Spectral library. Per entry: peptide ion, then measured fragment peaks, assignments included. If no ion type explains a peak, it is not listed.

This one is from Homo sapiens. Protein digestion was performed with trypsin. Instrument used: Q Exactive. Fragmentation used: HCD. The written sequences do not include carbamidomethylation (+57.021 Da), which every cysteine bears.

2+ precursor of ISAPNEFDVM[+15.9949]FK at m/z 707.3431
120.082	33	Imm-F
129.103	100	y1-H2O
130.087	19	y1-NH3
141.103	12	int. AP-CO
147.114	32	y1
169.098	10	int. AP
173.129	22	a2
183.114	68	b2-H2O
184.107	7	int. PN-CO
187.108	8	int. DV-CO
201.124	32	b2
212.104	33	int. PN
215.104	9	int. DV
216.099	8	int. NE-CO
244.095	6	int. NE
244.166	32	a3
254.151	30	b3-H2O
294.182	13	y2
341.146	24	int. PNE
377.219	6	y3-CH4SO
441.218	14	y3
476.292	7	y4-CH4SO
539.766	11	y9-CH4SO++
540.285	17	y4
562.756	7	y9-H2O++
563.251	10	y9-NH3++
571.764	53	y9++
603.241	12	int. PNEFD
607.285	6	y10++
655.311	14	y5
738.386	7	y6-CH4SO
802.384	19	y6
931.428	18	y7
981.467	9	y8-CH4SO
1045.471	22	y8
1078.523	12	y9-CH4SO
1142.525	25	y9
Estimated confidence: 99%

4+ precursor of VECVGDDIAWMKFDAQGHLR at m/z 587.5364
110.072	8	Imm-H
120.082	20	Imm-F
133.044	37	Imm-C(cam)
159.092	29	Imm-W
175.121	20	y1
201.124	89	a2
229.119	51	b2
232.112	100	int. CV-CO
258.125	18	int. AW
260.107	16	int. CV
260.143	12	int. MK
272.071	18	int. EC-H2O
288.084	29	int. GDD
288.204	12	y2
290.082	11	int. EC
387.153	9	int. VGDD
389.150	27	b3
482.286	27	y4
487.254	13	y12+++
536.291	26	y9++
601.811	26	y10++
610.346	14	y5
681.381	28	y6
694.851	34	y11++
730.371	48	y12++
786.915	10	y13++
796.410	27	y7
844.426	12	y14++
901.942	8	y15++
930.453	52	y16++
943.479	53	y8
979.988	8	y17++
1071.573	30	y9
1202.616	20	y10
1388.693	8	y11
Estimated confidence: 99%

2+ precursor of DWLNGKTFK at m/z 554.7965
120.081	13	Imm-F
129.103	29	y1-H2O
130.087	12	y1-NH3
147.113	19	y1
159.092	14	Imm-W
186.125	6	int. GK
200.140	3	int. LN-CO
228.135	5	int. LN
274.119	100	a2
284.104	24	b2-H2O
294.183	6	y2
300.168	6	int. NGK
302.114	67	b2
395.232	17	y3
401.217	4	int. NGKT
404.241	7	y7++
413.254	3	int. LNGK
415.200	4	b3
434.244	2	int. GKTF
488.767	4	y8-NH3++
497.281	6	y8++
523.324	3	y4
580.349	15	y5
676.376	4	y6-H2O
677.370	8	y6-NH3
694.391	50	y6
789.458	4	y7-H2O
790.454	9	y7-NH3
807.476	59	y7
815.407	3	b7
Estimated confidence: 99%